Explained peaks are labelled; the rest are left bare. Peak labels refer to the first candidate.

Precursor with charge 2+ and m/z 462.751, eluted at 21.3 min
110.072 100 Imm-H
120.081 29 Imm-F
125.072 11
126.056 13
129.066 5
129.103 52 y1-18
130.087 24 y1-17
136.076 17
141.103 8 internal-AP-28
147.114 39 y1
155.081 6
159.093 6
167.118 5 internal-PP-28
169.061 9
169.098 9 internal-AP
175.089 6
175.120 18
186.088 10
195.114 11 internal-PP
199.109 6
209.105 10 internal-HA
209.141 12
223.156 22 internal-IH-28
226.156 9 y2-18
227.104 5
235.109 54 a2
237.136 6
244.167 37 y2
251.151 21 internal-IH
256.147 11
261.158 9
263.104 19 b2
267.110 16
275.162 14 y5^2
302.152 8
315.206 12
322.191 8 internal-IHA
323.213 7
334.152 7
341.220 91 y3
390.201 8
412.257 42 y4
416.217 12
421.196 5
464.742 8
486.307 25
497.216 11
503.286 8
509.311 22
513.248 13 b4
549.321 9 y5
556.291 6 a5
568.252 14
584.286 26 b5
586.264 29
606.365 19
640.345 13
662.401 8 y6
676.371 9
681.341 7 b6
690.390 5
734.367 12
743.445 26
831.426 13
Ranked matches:
  DFIHAPPK - 0.99
Modified residues: none
Calculated mass: 923.4865 Da
Explained intensity: 60%
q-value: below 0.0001
Neutral mass: 923.487 Da
Order not fixed by the main ion series: D1-F2
Another precursor seems to contribute: HEFTAPPPPPPAK (3+), giving b2 267.11, y3 315.21, y5 509.31, b5 586.26, y6 606.37

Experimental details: Proteolytic enzyme: trypsin. Fragmentation technique: HCD.